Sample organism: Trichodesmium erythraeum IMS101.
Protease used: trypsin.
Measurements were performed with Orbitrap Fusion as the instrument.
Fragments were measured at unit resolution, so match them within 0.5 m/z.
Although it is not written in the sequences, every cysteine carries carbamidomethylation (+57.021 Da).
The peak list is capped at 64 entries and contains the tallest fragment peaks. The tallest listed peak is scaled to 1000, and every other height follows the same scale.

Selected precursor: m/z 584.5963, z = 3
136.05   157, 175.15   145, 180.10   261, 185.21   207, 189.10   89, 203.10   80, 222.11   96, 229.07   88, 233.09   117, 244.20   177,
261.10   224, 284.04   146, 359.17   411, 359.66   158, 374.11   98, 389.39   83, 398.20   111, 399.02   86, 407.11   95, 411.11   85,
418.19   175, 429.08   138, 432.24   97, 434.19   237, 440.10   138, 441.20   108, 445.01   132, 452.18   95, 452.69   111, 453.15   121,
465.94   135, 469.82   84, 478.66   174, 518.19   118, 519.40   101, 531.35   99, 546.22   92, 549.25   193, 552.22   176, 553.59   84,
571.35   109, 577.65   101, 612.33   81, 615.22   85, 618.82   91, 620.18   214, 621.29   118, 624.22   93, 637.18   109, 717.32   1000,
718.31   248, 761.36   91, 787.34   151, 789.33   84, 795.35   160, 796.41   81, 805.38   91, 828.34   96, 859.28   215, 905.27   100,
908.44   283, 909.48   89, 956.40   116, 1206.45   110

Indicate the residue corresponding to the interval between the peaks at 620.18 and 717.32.
It works out to 97.14, which fits proline (P) (residue mass 97.05).

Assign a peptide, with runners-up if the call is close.
SETEVSVDSTPADCVR
How sure: 99%

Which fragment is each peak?
175.15 is y1; 189.10 is a2; 359.17 is y6 2+; 434.19 is y3; 453.15 is y8 2+; 518.19 is b10 2+ or a5; 546.22 is b5; 549.25 is y4; 615.22 is b6-H2O; 620.18 is y5; 717.32 is y6; 718.31 is y6 iso1; 789.33 is b15 2+; 1206.45 is y11

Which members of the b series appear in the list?
b5 and b15.

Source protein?
5'-nucleotidase (Tery_1774, Q114P0), residues 61 to 76.